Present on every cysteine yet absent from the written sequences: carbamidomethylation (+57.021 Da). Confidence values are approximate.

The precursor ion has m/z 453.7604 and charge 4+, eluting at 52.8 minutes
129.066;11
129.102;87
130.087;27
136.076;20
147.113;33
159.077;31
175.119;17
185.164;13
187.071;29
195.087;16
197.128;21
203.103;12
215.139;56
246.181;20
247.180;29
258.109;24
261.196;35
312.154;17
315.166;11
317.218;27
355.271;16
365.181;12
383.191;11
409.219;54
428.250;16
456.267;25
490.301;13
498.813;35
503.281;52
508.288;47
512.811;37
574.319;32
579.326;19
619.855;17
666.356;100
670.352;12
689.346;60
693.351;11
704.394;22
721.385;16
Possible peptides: {"KLLNQKGELVDAGEAVK": 0.99}
Mods: none
Elemental formula: C79H138N22O26
Monoisotopic mass: 1811.0153 Da
Error: -1.5 ppm
Backbone bonds with an ion: 9 of 16
Protein's organism: Nematostella vectensis
Neutral mass: 1811.012 Da
Order not shown by the fragments: K1-L3, N4-E8, G13-E14
Peak assignments: 147.113 [y_1]; 246.181 [y_2]; 317.218 [y_3]; 503.281 [y_5]; 574.319 [y_6]; 689.346 [y_7]; 355.271 [b_3]; 456.267 [b_8^2+]; 512.811 [b_9^2+]; 619.855 [b_11^2+]; 129.102 [y_1-18]; 130.087 [y_1-17]; 428.250 [y_4-18]; 258.109 [AGE internal]; 315.166 [KGE internal]

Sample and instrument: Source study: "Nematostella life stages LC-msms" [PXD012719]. The biological material was derived from Nematostella vectensis. Protease used: trypsin. The measurements used Q Exactive as the mass spectrometer and HCD for fragmentation.